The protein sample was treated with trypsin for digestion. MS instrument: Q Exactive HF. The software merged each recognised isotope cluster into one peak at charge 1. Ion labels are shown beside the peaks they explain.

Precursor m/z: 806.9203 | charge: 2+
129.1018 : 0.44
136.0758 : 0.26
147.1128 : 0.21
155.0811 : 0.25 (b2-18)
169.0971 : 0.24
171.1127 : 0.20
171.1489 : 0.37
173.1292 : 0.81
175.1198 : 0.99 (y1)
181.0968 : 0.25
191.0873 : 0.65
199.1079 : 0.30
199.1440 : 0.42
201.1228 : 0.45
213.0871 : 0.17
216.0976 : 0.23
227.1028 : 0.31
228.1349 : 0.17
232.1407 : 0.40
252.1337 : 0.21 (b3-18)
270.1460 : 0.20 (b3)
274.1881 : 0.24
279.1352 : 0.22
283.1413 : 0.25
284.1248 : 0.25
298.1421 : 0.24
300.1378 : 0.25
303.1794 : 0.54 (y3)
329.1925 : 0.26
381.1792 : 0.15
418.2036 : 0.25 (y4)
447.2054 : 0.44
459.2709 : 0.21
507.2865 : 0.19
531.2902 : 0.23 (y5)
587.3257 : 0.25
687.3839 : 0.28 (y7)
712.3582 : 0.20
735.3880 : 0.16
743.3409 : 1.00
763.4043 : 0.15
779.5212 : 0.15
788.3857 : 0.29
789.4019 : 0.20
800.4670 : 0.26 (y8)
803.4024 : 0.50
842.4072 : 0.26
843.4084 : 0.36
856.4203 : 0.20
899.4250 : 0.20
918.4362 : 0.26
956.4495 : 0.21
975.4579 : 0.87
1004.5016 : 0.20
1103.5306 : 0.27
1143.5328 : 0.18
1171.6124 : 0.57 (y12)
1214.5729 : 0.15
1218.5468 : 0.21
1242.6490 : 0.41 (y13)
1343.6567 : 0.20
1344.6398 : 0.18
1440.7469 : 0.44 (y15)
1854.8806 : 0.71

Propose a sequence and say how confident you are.
TAPTAGDAQLGVLDGAR (almost certain, 99%)